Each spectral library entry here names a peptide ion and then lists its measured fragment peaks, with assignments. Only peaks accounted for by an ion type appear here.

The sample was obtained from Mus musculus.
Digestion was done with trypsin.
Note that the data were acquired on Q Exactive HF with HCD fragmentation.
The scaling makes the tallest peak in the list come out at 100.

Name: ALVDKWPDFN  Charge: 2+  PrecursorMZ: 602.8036
120.0811, 39.4 Imm-F
133.0608, 23.3 y1
157.1337, 100.0 a2
159.0919, 8.3 Imm-W
185.1285, 42.2 b2
263.1021, 7.2 y2-17
280.1298, 16.6 y2
343.1973, 8.2 int VDK
360.1552, 12.3 int PDF
399.1635, 5.9 int WPD
430.2094, 5.8 int DKW
475.1832, 9.2 y4-17
492.2083, 40.5 y4
529.2769, 13.5 int VDKW
678.2872, 8.9 y5
713.3966, 5.6 b6
789.3633, 6.3 y6-17
921.4106, 9.0 y7
1020.4742, 5.4 y8
Probability correct: 0.99

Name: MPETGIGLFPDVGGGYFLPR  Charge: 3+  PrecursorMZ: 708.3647
120.0810, 100.0 Imm-F
136.0757, 50.0 Imm-Y
143.1180, 15.5 int GI-28
171.1126, 11.0 int GI
175.1190, 16.7 y1
183.1493, 12.2 int LP-28
185.0920, 19.7 int PD-28
199.1079, 10.8 int PE-28
211.1439, 10.2 int LP
213.0870, 74.0 int PD
227.1025, 19.0 int PE
228.1342, 11.8 int GIG
255.1456, 14.7 y2-17
272.1720, 21.2 y2
310.1393, 9.3 int PET-18
312.1561, 16.9 int PDV
318.1801, 7.6 int GLF
328.1506, 10.4 int PET
498.2559, 8.8 int PETGI
532.3250, 21.2 y4
589.3068, 9.6 y11(2+)
629.2977, 9.4 b6
686.3187, 11.2 b7
752.4046, 9.8 y6
799.3976, 13.2 b8
809.4290, 32.1 y7
866.4506, 84.4 y8
946.4822, 15.5 b9
965.5145, 28.1 y9
1080.5476, 15.9 y10
1158.5504, 8.4 b11
1177.6003, 16.7 y11
Probability correct: 0.90